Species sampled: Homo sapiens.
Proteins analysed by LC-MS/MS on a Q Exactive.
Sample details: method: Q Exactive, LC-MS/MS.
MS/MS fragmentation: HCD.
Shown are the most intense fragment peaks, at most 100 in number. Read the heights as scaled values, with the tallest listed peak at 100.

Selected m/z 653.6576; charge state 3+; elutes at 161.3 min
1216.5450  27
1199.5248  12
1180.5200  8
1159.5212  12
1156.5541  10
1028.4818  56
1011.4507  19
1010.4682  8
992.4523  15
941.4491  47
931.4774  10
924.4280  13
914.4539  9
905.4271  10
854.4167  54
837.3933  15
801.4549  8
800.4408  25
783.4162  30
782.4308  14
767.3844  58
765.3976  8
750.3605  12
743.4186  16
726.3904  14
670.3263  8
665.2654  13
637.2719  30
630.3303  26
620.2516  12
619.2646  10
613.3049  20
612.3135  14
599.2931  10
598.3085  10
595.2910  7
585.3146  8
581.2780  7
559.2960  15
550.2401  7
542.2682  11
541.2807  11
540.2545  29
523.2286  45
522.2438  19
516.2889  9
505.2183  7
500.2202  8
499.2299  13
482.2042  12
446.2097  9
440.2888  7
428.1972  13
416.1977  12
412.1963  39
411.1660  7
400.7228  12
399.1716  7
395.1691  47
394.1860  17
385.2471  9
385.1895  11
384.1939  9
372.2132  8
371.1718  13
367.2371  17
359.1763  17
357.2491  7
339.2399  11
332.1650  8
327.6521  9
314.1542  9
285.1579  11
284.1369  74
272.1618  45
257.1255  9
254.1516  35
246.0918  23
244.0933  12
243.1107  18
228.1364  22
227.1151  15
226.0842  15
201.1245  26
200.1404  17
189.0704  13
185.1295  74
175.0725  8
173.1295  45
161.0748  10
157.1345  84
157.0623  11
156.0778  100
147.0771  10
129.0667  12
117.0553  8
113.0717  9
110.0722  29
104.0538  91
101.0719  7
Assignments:
156.0778 → y1 +H
227.1151 → y2 +A
284.1369 → y3 +G
412.1963 → y4 +Q
540.2545 → y5 +Q
327.6521 → y6²⁺ +N
767.3844 → y7 +L
384.1939 → y7²⁺
854.4167 → y8 +S
941.4491 → y9 +S
1028.4818 → y10 +S
1159.5212 → y11 +M
1216.5450 → y12 +G
185.1295 → b2 +LA
272.1618 → b3 +S
385.2471 → b4 +L
516.2889 → b5 +M
630.3303 → b6 +N
743.4186 → b7 +L
800.4408 → b8 +G
931.4774 → b9 +M
394.1860 → y4-H2O
395.1691 → y4-NH3
523.2286 → y5-NH3
637.2719 → y6-NH3
750.3605 → y7-NH3
837.3933 → y8-NH3
924.4280 → y9-NH3
1010.4682 → y10-H2O
1011.4507 → y10-NH3
1199.5248 → y12-NH3
254.1516 → b3-H2O
367.2371 → b4-H2O
613.3049 → b6-NH3
726.3904 → b7-NH3
782.4308 → b8-H2O
783.4162 → b8-NH3
914.4539 → b9-NH3
157.1345 → a2
357.2491 → a4
129.0667 → internal GA
147.0771 → internal SS-CO
157.0623 → internal SS-H2O
161.0748 → internal GM-CO
173.1295 → internal SL-CO
175.0725 → internal SS
189.0704 → internal GM
200.1404 → internal NL-CO
201.1245 → internal SL
228.1364 → internal NL
243.1107 → internal NQ
246.0918 → internal MN
257.1255 → internal QQ
285.1579 → internal NLG
314.1542 → internal SLM-H2O
332.1650 → internal SLM
359.1763 → internal LMN
371.1718 → internal NQQ
416.1977 → internal MNLG
446.2097 → internal SLMN
101.0719 → Q immonium
104.0538 → M immonium
110.0722 → H immonium
Possible sequences: {"LASLMNLGMSSSLNQQGAH": "near certain"}
PTMs: none
Chemical formula: C80H135N25O28S2
Calculated mass: 1957.9350 Da
Bond coverage: 17 of 18
Protein: Matrin-3 (MATR3, P43243)
Position in protein: 52-70
Species: Homo sapiens
Measured neutral mass: 1957.951 Da